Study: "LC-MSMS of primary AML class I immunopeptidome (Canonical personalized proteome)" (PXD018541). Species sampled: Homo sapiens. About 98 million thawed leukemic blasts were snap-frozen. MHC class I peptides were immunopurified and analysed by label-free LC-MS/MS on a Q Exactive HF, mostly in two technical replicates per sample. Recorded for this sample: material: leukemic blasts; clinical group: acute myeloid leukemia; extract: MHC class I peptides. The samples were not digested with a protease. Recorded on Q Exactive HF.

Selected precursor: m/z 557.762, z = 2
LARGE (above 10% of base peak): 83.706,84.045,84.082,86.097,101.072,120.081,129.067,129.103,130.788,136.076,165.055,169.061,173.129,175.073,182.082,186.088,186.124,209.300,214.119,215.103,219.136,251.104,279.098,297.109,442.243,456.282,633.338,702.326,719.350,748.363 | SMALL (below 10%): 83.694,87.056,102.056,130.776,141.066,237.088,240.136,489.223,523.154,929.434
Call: GQKQYNVDY
Match confidence: confident
Modified residues: none; Elemental formula: C49H71N13O17; Calculated monoisotopic mass: 1113.5091 Da; Share of listed intensity explained: 50%; Cleavages seen: 5 of 8; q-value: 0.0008; Protein match: COP9 signalosome complex subunit 4 (COPS4, Q9BT78); Protein positions: 135-143; Organism: Homo sapiens; Precursor neutral mass: 1113.509 Da; Order taken from the database: G1-Q2, K3-Q4, Y5-N6
Fragment ions: Q-NH3 immonium 84.045; K-NH3 immonium 84.082; N immonium 87.056; Q immonium 101.072; Y immonium 136.076; b2-NH3 169.061; y1 182.082; b2 186.088; y2-H2O 279.098; y2 297.109; b4 442.243; b6-NH3 702.326; b6 719.350; y7 929.434